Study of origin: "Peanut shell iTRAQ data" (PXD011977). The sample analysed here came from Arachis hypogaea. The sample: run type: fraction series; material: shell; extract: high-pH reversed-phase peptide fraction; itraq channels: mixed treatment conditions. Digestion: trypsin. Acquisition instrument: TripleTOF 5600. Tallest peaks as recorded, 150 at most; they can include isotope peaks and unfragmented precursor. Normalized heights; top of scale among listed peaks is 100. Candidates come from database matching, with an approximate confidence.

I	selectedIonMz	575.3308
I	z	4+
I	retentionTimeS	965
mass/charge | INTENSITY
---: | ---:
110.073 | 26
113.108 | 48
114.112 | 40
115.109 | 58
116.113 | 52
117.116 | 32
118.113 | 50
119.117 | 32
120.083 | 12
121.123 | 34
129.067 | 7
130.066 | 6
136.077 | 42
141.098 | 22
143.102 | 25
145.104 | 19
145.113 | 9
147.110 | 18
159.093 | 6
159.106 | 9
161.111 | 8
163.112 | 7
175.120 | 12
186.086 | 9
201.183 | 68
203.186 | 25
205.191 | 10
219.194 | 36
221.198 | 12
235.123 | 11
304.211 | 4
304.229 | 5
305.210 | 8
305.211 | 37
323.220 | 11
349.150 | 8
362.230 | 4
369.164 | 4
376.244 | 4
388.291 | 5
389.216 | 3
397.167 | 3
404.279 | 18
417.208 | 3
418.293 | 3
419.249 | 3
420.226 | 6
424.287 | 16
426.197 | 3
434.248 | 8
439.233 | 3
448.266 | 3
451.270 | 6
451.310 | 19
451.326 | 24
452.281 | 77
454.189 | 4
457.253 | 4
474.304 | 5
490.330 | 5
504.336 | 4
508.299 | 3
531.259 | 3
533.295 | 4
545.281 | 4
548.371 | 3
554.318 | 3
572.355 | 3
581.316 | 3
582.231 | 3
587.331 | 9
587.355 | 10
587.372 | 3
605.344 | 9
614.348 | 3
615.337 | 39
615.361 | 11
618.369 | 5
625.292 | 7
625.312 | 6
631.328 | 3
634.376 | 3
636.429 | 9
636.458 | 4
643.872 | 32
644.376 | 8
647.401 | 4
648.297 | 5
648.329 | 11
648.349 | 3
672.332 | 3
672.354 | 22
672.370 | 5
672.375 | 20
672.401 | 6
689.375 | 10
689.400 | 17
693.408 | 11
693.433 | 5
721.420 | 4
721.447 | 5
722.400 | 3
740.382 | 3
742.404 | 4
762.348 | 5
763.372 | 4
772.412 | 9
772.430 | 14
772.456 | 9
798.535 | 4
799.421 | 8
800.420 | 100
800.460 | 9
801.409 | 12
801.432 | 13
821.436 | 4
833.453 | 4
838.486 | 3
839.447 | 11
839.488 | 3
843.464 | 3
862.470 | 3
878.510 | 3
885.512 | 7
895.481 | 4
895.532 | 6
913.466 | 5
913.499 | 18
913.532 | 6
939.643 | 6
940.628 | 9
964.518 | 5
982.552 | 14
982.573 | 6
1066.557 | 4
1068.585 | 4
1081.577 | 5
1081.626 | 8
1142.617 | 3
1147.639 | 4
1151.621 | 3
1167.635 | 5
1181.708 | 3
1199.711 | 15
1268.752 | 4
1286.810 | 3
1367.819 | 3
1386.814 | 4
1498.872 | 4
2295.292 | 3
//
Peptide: (+304.21)-FYGQIVSGSDGK(+304.21)K(+304.21) (secure)
Modifications: an iTRAQ 8-plex tag on the N-terminus, an iTRAQ 8-plex tag on K12 and an iTRAQ 8-plex tag on K13
Elemental formula: C83[13C]21H168N25[15N]3O29
Theoretical neutral mass: 2297.3148 Da
Precursor error: -9.0 ppm
Backbone bonds with an ion: 9 of 12
From protein: Alpha-1,4 glucan phosphorylase (Ahy_B10g105641, A0A444X8G9)
Protein's organism: Arachis hypogaea
Fragment ions: 113.108 -> reporter, 114.112 -> reporter, 115.109 -> reporter, 116.113 -> reporter, 117.116 -> reporter, 118.113 -> reporter, 119.117 -> reporter, 136.077 -> imm Y, 305.210 -> intact tag, 349.150 -> internal YGQ, 424.287 -> a1, 451.310 -> y1, 452.281 -> b1, 587.355 -> a2, 615.337 -> b2, 643.872 -> y7++, 644.376 -> y7++ isotope, 672.370 -> b3, 693.408 -> y8++, 800.420 -> b4, 885.512 -> a5, 895.481 -> b5-H2O, 913.499 -> b5, 940.628 -> y3, 1081.577 -> b7-H2O, 1181.708 -> y6-H2O, 1199.711 -> y6, 1268.752 -> y7-H2O, 1367.819 -> y8-H2O, 1498.872 -> y9